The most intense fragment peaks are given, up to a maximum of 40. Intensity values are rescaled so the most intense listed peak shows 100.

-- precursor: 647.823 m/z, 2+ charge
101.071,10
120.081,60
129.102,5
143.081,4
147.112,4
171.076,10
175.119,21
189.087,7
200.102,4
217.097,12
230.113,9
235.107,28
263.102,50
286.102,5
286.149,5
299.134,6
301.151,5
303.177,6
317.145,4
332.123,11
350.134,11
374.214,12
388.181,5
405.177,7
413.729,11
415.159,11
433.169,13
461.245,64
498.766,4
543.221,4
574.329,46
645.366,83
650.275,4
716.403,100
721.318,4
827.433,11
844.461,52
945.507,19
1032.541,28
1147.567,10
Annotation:
mz,ion
175.119,y1 +R
303.177,y2 +Q
374.214,y3 +A
461.245,y4 +S
574.329,y5 +I
645.366,y6 +A
716.403,y7 +A
844.461,y8 +Q
945.507,y9 +T
1032.541,y10 +S
1147.567,y11 +D
263.102,b2 +FD
350.134,b3 +S
650.275,b6 +TQA
721.318,b7 +A
286.149,y2-NH3
827.433,y8-NH3
413.729,y8-H2O(2+)
332.123,b3-H2O
433.169,b4-H2O
235.107,a2
143.081,internal AA
171.076,internal ST-H2O
189.087,internal ST
200.102,internal QA
230.113,internal TQ
299.134,internal STQ-H2O
301.151,internal TQA
317.145,internal STQ
388.181,internal STQA
101.071,Imm-Q
120.081,Imm-F
Call: FDSTQAAISAQR
Estimated confidence: firm, 99%
PTMs: none; Monoisotopic mass: 1293.6313 Da; Cleavages seen: 11 of 11

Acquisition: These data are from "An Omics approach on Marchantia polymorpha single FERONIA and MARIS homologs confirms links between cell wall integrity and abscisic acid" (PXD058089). The material is from Marchantia polymorpha. Sample conditions: run type: fraction series; material: thallus with rhizoids; pooled conditions: Tak-1, Tak-2, Mpfer-1, Mpmri-1; extract: strong cation exchange fractionation; fraction: SCX fraction 5. Proteolytic enzyme: trypsin. How were the spectra acquired? On Q Exactive Plus, using HCD.